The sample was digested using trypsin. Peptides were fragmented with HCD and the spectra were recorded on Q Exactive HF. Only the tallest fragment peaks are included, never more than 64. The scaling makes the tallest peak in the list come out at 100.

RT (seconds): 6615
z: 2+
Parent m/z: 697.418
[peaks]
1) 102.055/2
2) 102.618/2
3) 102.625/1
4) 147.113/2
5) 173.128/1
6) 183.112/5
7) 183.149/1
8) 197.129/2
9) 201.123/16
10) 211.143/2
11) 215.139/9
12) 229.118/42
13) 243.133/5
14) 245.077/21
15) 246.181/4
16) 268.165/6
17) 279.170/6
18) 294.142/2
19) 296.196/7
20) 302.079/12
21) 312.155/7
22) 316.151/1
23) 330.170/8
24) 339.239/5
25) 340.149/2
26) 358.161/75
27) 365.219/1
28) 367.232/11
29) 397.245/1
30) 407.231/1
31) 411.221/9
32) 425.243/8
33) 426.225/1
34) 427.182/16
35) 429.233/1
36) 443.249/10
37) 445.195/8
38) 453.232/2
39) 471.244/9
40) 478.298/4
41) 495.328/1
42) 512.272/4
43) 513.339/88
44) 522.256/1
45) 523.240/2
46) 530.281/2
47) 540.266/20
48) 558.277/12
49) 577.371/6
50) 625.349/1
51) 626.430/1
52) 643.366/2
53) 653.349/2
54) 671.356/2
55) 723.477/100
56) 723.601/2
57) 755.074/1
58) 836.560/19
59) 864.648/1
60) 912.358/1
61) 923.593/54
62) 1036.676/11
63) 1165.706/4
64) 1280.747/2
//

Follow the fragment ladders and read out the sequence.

Precursor m/z = 697.418, charge = 2+, neutral mass = 1392.821 Da.

y ions read from the C-terminal end; the starting point is water plus a proton (19.018):
y1 147.113: +128.095 = K
y2 246.181: +99.068 = V
y(n) 513.339: +267.158 = unidentified residues
y(n) 723.477: +210.138 = a mass that would fit L/I + P
y(n) 836.560: +113.083 = L/I
y(n) 923.593: +87.033 = S
y(n) 1036.676: +113.083 = L/I
y(n) 1280.747: +244.071 = a mass that would fit D + E, or M(+15.99) + P
Interval from the last y ion to the full peptide (MH+): 113.08 = L/I

b ladder, starting at 1.007 for a proton, read from the N-terminus:
b2 229.118: +228.111 = a mass that would fit D + L/I, or E + V, or M + P
b3 358.161: +129.043 = E
b4 471.244: +113.083 = L/I
b5 558.277: +87.033 = S
b6 671.356: +113.079 = L/I

Given the precursor mass, the b ion at 229.118 and the y ion at 1280.747 break bonds that are 115.03 apart: D

These steps get as far as LDELSL<210.138><267.158>VK, leaving the gaps open. L = Leu or Ile.

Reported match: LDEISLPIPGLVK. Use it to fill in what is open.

The gap of 210.138 is PI, calculated 210.137.
The gap of 267.158 is PGL, calculated 267.158.
Its calculated mass is 1392.823 Da, and the precursor gives 1392.821.

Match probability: 99%
Fragment ions:
y_1	147.113
y_2	246.181
y_5	513.339
y_7	723.477
y_8	836.560
y_9	923.593
y_10	1036.676
y_12	1280.747
b_2	229.118
b_3	358.161
b_4	471.244
b_5	558.277
b_6	671.356
b_3-H2O	340.149
b_4-H2O	453.232
b_5-H2O	540.266
b_6-H2O	653.349
a_2	201.123
a_3	330.170
a_4	443.249
a_5	530.281
a_6	643.366
int(LP-CO)	183.149
int(LP)	211.143
int(EI-CO)	215.139
int(EI)	243.133
int(DE)	245.077
int(IPG)	268.165
int(PIPG)	365.219
int(PGLV)	367.232
int(DEIS)	445.195
int(PIPGLV)	577.371
imm. E	102.055